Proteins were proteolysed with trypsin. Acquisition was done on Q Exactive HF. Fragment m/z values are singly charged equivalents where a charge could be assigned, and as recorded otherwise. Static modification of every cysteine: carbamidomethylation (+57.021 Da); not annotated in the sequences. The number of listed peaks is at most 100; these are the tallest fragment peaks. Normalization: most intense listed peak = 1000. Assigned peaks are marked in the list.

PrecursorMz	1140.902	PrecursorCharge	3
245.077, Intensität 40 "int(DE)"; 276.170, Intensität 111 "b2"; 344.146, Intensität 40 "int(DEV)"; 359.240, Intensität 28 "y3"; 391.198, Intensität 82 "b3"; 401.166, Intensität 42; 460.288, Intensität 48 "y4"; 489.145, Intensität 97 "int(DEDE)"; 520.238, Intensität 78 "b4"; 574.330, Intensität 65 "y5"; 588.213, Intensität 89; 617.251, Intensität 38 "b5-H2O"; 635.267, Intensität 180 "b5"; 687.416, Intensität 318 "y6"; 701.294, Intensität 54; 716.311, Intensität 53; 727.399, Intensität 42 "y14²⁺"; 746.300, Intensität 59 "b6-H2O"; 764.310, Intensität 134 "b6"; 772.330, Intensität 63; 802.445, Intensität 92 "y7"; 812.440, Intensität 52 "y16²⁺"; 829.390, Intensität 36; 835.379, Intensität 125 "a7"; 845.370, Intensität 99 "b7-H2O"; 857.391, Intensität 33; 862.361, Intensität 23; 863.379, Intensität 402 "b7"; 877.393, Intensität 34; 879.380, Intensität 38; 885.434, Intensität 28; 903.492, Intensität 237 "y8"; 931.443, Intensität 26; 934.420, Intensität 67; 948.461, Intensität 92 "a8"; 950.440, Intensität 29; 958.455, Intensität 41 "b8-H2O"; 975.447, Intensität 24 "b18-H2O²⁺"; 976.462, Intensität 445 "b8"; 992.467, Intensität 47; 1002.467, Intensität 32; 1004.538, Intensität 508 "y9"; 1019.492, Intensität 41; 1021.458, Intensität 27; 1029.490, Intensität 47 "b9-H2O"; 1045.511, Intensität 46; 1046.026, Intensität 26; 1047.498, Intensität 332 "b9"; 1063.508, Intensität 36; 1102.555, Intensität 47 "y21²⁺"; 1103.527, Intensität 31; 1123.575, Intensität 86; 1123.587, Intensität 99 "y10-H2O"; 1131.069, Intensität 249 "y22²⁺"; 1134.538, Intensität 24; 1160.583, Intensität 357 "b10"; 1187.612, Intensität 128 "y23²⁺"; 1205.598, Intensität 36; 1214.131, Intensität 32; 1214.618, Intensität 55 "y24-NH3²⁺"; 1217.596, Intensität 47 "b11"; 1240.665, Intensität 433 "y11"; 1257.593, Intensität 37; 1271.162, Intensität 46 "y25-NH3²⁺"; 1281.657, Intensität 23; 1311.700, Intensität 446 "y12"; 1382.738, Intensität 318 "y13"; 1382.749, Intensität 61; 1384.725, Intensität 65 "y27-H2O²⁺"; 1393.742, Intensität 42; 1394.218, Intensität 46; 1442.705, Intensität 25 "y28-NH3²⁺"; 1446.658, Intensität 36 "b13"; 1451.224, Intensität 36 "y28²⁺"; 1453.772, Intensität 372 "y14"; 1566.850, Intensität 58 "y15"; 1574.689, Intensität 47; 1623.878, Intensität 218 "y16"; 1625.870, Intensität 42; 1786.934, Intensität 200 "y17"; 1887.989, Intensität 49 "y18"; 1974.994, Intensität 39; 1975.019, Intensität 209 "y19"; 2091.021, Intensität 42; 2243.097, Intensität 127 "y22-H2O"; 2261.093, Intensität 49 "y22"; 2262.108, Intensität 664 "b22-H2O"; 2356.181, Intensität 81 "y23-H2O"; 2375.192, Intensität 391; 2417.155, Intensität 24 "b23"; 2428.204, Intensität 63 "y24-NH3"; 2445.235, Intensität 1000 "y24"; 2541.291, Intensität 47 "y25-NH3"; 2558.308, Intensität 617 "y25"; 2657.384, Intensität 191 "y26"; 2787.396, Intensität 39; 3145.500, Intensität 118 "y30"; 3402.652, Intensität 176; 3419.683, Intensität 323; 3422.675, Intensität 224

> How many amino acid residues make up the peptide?
It contains 32 residues.

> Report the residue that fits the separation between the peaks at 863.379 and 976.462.
The interval measures 113.083 and matches leucine or isoleucine (L/I), residue mass 113.084.

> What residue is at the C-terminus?
Arginine, written R.

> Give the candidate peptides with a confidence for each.
  FKDEDEVIALGNDSTYGLAAAVHTTDLNTAIR | very strong, 99%

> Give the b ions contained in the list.
b2, b3, b4, b5, b6, b7, b8, b9, b10, b11, b13 and b23.

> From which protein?
Aldehyde dehydrogenase (BJF96_g7982, A0A2J8BVM0), residues 406 to 437.